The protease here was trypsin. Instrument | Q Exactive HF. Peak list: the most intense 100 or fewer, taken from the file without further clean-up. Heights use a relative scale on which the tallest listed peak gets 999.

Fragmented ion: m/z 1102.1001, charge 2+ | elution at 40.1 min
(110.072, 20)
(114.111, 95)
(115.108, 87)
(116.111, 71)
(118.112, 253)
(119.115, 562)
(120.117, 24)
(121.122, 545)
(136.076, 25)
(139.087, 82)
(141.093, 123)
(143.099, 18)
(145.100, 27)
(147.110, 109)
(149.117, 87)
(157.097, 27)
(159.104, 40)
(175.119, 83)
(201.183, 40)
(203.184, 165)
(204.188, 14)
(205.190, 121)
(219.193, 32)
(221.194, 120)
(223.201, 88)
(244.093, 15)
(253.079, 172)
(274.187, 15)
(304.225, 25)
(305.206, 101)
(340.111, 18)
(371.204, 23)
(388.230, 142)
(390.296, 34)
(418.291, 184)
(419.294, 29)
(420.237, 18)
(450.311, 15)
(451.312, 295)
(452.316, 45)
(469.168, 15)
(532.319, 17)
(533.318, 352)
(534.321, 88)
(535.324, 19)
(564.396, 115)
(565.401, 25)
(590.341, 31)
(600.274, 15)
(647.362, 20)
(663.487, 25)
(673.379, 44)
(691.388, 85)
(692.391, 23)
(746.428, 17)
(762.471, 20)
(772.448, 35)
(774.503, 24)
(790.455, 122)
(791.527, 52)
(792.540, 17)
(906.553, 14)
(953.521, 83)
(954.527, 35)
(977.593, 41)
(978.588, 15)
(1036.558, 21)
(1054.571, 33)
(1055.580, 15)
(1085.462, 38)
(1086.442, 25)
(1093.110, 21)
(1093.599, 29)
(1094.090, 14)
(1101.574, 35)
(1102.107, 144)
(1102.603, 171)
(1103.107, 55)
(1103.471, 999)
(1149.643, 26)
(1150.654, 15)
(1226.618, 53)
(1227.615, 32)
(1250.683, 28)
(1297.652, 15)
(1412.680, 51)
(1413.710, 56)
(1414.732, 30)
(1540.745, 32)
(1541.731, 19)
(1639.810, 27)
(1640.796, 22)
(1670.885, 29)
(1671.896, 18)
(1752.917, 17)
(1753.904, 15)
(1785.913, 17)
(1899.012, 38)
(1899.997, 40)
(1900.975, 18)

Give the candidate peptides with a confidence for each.
(+304.21)-LDGTVYTGDADQVIK(+304.21) [99%]

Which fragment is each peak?
114.111 reporter ion; 115.108 reporter ion; 116.111 reporter ion; 118.112 reporter ion; 119.115 reporter ion; 120.117 reporter ion; 121.122 reporter ion; 136.076 immonium Y; 244.093 internal DQ; 390.296 a(1); 418.291 b(1); 419.294 b(1) 13C; 451.312 y(1); 452.316 y(1) 13C; 533.318 b(2); 534.321 b(2) 13C; 535.324 b(2) 13C2; 564.396 y(2); 565.401 y(2) 13C; 590.341 b(3); 673.379 b(4)-H2O; 691.388 b(4); 692.391 b(4) 13C; 772.448 b(5)-H2O; 774.503 y(4)-NH3; 790.455 b(5); 791.527 y(4); 906.553 y(5); 953.521 b(6); 954.527 b(6) 13C; 977.593 y(6); 978.588 y(6) 13C; 1036.558 b(7)-H2O; 1054.571 b(7); 1055.580 b(7) 13C; 1093.110 prec-H2O^2; 1102.107 prec^2; 1102.603 prec^2 13C; 1103.107 prec^2 13C2; 1149.643 y(8); 1150.654 y(8) 13C; 1226.618 b(9); 1227.615 b(9) 13C; 1250.683 y(9); 1297.652 b(10); 1412.680 b(11); 1540.745 b(12); 1639.810 b(13); 1670.885 y(13); 1671.896 y(13) 13C; 1752.917 b(14); 1785.913 y(14)